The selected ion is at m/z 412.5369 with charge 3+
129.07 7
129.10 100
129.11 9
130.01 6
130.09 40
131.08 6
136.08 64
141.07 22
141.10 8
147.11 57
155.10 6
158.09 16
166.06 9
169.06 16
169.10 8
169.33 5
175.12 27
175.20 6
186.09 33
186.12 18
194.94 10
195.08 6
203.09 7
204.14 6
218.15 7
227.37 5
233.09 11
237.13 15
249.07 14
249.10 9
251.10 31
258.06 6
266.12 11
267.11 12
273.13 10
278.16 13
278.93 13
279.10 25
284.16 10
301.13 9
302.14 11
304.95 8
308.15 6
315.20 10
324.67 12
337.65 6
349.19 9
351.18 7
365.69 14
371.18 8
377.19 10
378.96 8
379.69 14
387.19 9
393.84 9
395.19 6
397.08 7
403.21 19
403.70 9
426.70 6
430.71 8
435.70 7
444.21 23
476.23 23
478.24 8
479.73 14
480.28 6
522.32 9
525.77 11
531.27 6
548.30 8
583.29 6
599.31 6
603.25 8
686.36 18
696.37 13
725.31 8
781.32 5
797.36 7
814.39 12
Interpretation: ANVHQAHEAMK (very strong)
Mods: none
Molecular formula: C51H82N18O16S
Calculated monoisotopic mass: 1234.5877 Da
Explained intensity: 38%
Taxon: Bombyx mori
Observed mass: 1234.589 Da
Order taken from the database: A1-N2, Q5-A6
Assigned peaks:
y1-H2O: 129.10
y1: 147.11
y1-NH3: 130.09
b2: 186.09
b8^2: 444.21
y8^2: 476.23
a2: 158.09
b2-NH3: 169.06
b9^2: 479.73
b7^2: 379.69
y2: 278.16
y7: 814.39
y9^2: 525.77
y3: 349.19
b7-NH3^2: 371.18
y4: 478.24
b8-NH3^2: 435.70
y7-NH3: 797.36
y5^2: 308.15

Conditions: The sample under study is from Bombyx mori. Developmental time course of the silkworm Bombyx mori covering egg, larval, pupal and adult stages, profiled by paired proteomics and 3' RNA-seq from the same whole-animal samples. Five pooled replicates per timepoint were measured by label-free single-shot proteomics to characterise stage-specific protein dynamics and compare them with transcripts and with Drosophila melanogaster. Sample details: material: whole animal; time: pupa, day 3 post-pupation; stage: pupa. Protein digestion was performed with trypsin. Acquired on Orbitrap Exploris 480 with HCD.